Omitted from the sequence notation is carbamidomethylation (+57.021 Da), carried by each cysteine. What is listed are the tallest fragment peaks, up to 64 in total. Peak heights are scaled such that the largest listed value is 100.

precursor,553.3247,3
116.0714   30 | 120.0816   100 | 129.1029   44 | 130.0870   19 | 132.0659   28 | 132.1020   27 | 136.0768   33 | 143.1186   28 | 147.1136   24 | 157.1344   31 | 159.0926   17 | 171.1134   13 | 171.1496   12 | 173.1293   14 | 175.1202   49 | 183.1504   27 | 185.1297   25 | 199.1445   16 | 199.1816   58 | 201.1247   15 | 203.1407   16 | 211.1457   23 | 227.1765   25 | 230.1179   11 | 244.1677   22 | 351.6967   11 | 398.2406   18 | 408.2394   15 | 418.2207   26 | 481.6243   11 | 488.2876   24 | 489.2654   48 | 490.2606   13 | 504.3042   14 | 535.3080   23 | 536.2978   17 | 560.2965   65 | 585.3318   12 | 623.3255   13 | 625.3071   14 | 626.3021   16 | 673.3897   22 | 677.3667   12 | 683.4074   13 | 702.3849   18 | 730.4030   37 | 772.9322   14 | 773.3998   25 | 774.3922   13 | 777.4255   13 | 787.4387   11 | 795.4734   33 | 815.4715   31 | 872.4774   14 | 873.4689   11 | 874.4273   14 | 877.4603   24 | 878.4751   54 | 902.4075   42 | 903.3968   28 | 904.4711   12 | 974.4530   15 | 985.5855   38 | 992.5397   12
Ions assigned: immonium Y 136.0768, immonium W 159.0926, y1 175.1202, a2 183.1504, b2 211.1457, b7^2 408.2394, y3 418.2207, y4 489.2654, y5 560.2965, y6 673.3897, PYK(me2)VAD internal 702.3849, y7 730.4030, y14^2 772.9322, b7 815.4715, b9 985.5855
Candidates, best first:
1. LPYK(me2)VADIGLAAWGR (fair, 80%)

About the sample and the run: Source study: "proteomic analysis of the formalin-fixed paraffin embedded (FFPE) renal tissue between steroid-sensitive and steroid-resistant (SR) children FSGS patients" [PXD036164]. Material from Homo sapiens was analysed. Sample conditions: material: kidney biopsy, formalin-fixed paraffin-embedded; clinical group: focal segmental glomerulosclerosis (children). The proteins had been digested by trypsin. Instrument and fragmentation method: Q Exactive HF, HCD.